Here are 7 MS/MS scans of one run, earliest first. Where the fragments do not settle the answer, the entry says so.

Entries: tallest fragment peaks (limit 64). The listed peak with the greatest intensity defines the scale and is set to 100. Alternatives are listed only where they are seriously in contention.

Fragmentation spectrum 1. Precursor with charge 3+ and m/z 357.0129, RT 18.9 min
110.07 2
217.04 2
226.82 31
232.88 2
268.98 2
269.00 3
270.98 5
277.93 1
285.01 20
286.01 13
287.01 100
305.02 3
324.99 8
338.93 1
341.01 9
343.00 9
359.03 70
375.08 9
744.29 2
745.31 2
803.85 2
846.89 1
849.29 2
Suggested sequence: no confident match

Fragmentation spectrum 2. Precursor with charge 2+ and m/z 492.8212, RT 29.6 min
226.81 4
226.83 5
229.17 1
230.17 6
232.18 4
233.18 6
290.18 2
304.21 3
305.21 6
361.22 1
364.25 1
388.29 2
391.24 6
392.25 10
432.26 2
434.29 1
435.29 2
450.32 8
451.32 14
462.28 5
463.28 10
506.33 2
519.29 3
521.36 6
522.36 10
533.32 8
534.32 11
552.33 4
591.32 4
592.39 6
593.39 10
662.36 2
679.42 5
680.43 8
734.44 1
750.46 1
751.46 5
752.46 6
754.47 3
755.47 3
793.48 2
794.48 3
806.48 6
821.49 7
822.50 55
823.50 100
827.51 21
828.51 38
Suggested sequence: unidentified

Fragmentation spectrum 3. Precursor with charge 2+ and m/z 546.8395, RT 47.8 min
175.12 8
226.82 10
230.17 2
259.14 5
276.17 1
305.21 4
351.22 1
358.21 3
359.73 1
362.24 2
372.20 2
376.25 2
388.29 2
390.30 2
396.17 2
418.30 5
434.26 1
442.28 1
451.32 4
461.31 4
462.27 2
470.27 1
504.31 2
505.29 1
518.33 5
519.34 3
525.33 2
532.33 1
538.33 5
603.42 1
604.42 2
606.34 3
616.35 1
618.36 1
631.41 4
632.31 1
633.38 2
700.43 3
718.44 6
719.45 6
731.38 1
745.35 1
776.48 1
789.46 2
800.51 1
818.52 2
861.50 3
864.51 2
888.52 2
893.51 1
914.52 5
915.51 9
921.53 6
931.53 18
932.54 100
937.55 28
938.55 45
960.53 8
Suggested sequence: [+304.2071]-LNVSVTR (90%)
Elemental formula: C41[13C]7H86N12[15N]2O14
Theoretical neutral mass: 1091.6623 Da
Explained intensity: 12%
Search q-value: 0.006
Protein: DNA helicase (AZI85_15240, A0A150WU89)
Position in protein: 520-526
Peak labels:
y1 175.12
b4 718.44
b1 418.30
y2-NH3 259.14
b3 631.41
cleaved tag 305.21
y3-NH3 358.21
b4-H2O 700.43
a1 390.30
y4 462.27
y2 276.17
a3 603.42

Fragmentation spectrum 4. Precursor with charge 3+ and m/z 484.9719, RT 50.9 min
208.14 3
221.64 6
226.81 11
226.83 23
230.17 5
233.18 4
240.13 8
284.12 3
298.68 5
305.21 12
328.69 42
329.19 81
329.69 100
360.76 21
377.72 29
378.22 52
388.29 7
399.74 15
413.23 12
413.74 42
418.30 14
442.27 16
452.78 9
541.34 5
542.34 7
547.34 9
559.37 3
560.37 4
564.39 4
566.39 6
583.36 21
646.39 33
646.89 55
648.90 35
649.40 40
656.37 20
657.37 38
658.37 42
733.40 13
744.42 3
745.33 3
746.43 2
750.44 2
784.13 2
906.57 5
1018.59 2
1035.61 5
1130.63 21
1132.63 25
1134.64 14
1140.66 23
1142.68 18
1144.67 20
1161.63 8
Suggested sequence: [+304.2071]-LEADK[+304.2071]LR (50%)
Peak labels:
b5++ 583.36
y3++ 360.76
b1 418.30
b4 733.40
cleaved tag 305.21
b2 547.34
y6 1035.61
y5 906.57
y6-NH3 1018.59

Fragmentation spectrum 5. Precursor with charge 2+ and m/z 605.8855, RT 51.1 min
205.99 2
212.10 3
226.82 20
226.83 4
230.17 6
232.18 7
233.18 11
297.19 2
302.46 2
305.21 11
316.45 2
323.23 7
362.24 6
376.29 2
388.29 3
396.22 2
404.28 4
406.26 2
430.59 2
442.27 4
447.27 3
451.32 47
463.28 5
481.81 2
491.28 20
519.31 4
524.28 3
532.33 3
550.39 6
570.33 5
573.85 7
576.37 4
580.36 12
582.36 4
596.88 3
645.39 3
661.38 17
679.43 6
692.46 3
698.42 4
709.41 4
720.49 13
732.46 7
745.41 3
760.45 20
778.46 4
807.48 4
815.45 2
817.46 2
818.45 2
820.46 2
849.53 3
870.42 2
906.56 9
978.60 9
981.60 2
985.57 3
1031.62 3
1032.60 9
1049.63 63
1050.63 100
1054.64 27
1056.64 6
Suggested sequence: no reliable match

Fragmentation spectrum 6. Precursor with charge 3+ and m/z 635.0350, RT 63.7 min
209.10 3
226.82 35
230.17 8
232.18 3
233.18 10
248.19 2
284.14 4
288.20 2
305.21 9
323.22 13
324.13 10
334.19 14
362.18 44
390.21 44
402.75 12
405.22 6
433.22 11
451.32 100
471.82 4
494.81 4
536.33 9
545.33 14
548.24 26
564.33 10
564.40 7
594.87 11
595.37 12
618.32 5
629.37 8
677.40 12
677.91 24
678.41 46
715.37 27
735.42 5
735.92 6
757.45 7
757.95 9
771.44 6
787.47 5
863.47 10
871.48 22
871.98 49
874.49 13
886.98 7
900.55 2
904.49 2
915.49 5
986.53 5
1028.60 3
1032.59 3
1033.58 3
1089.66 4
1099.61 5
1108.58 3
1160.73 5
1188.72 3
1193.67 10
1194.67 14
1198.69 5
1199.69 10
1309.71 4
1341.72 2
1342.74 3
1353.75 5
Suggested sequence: not identified

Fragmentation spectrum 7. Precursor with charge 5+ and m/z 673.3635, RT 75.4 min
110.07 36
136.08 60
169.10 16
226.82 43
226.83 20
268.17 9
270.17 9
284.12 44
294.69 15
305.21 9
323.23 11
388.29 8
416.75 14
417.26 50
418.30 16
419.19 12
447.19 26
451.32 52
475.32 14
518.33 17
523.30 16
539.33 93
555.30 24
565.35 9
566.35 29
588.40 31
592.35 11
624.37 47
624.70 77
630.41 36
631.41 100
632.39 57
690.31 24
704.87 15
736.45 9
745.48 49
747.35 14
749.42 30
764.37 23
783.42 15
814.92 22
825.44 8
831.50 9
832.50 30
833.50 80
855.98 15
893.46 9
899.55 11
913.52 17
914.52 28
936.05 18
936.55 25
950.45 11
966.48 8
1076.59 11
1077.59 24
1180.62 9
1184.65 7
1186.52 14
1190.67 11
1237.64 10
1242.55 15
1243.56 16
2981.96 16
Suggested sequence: no peptide assigned

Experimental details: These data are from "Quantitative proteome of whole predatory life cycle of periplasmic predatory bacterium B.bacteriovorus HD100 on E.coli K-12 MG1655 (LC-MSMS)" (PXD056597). The biological material was derived from Bdellovibrio bacteriovorus HD100. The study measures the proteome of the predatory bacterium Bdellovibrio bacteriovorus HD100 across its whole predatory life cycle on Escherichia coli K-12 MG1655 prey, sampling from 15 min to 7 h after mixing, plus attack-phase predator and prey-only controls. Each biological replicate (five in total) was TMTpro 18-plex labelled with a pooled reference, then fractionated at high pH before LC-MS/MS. enzyme=trypsin. Instrument | Orbitrap Fusion Lumos.